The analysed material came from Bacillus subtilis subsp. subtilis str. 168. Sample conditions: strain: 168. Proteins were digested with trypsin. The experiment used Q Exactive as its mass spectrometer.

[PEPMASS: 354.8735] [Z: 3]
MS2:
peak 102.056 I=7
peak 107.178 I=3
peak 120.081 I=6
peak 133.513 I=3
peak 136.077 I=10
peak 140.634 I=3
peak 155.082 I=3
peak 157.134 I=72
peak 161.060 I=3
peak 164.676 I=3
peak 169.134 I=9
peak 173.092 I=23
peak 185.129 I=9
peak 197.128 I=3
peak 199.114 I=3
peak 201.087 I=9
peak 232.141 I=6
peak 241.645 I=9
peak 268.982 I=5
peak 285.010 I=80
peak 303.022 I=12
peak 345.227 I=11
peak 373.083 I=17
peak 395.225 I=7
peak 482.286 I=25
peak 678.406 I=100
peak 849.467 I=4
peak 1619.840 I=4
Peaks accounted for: y2 +GR 232.141, y3 +I 345.227, y4 +H 482.286, y4^2 241.645, y6 +PV 678.406, b2 +AI 185.129, y7-H2O^2 395.225, a2 157.134, int. PV-CO 169.134, int. AE-CO 173.092, int. PV 197.128, int. AE 201.087, E immonium 102.056
Peptide matches:
1. AIAEPVHIGR (prob. 0.99)
Modified residues: none; Formula: C47H79N15O13; Theoretical neutral mass: 1061.5982 Da; Mass error: +0.5 ppm; Share of listed intensity explained: 64%; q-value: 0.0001; Protein: Putative esterase ComA2 (yuxO, P14205); Taxon: Bacillus subtilis; Neutral mass: 1061.599 Da; Residues whose order the peaks leave open: A1-I2, A3-E4, P5-V6, G9-R10